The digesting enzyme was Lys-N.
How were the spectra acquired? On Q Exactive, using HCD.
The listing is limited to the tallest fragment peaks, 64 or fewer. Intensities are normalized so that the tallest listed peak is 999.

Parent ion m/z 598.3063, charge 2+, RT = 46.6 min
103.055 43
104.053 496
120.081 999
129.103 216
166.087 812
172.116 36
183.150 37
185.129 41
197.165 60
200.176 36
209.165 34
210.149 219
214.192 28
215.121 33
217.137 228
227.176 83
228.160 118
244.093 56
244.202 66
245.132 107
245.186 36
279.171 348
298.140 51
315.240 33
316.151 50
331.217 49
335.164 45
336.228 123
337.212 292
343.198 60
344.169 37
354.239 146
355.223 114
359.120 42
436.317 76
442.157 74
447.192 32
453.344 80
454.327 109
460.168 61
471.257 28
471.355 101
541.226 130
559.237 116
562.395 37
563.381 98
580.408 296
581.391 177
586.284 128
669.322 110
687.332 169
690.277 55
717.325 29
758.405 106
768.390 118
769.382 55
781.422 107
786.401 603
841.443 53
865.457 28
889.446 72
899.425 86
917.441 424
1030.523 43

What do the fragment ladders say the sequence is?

Neutral mass 1194.598 Da (precursor m/z 598.3063, 2+).

b ions: N-terminus first, starting mass one proton (1.007):
b(n) 343.198: +342.191 = tentatively R + W, order unknown
b(n) 471.257: +128.059 = Q
b(n) 586.284: +115.027 = D
b(n) 687.332: +101.048 = T
b(n) 786.401: +99.069 = V
b(n) 917.441: +131.040 = M
b(n) 1030.523: +113.082 = L/I
Step from the final b ion to the whole peptide (MH+ - H2O): 147.07 = F

Result: <342.191>QDTVMLF, incomplete where a mass is shown. Mass does not tell L from I, so L stands for either.

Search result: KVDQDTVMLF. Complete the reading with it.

KVD accounts for the 342.191 gap (calc. 342.190).
Whole peptide: calculated 1194.595 Da, measured 1194.598.

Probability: 99%
Fragment matches: 120.081: imm F; 166.087: y1; 786.401: b7; 104.053: imm M; 917.441: b8; 279.171: y2; 217.137: internal-ML-CO; 687.332: b6; 586.284: b5; 768.390: b7-H2O; 669.322: b6-H2O; 245.132: internal-ML; 758.405: a7; 899.425: b8-H2O; 889.446: a8; 460.168: internal-DQDT; 343.198: b3; 244.093: internal-DQ; 298.140: internal-DTV-H2O; 316.151: internal-DTV; 335.164: b6-H2O 2+; 1030.523: b9; 359.120: internal-DQD; 344.169: b6 2+; 200.176: a2; 447.192: internal-DTVM; 471.257: b4